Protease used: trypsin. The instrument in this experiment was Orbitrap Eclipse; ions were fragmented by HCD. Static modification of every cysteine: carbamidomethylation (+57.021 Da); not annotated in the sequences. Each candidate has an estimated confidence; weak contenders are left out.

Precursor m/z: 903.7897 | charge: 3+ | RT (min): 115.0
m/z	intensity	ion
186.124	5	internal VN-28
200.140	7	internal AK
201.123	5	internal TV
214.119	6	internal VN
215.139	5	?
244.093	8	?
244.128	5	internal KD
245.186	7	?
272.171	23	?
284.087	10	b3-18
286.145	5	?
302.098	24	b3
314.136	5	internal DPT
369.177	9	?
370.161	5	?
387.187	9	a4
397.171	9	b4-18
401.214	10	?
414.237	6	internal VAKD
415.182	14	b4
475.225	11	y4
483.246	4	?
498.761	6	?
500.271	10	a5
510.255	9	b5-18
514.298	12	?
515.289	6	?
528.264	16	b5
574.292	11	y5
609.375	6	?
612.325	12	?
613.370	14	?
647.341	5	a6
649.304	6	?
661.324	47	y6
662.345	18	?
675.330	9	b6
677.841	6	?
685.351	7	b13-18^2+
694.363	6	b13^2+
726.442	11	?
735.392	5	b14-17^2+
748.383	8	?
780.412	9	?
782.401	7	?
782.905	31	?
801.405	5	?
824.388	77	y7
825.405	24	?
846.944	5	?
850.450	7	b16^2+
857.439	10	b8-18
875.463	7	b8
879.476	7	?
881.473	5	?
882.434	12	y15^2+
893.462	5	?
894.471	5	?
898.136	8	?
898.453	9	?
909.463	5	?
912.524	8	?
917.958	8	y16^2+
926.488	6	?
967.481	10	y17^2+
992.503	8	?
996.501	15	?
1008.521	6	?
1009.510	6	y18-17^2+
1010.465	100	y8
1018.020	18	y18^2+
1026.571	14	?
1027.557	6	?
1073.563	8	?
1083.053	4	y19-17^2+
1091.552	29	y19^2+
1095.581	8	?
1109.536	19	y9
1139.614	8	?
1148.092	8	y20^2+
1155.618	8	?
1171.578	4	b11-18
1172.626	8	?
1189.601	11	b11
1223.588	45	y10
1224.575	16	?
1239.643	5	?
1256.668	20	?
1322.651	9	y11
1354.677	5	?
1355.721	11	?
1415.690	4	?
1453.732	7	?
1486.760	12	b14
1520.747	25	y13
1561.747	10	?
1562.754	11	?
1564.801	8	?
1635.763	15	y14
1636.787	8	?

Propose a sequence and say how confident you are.
EGDLLFTVAKDPTVNVWYSVNGER
How sure: near certain, 99%
Alternatives: none found

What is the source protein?
Eukaryotic translation initiation factor 3 subunit I (Eif3i, A0A8C2MPX7), residues 30 to 53.

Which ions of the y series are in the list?
y4, y5, y6, y7, y8, y9, y10, y11, y13, y14, y15, y16, y17, y18, y19 and y20.

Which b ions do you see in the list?
b3, b4, b5, b6, b8, b11, b13, b14 and b16.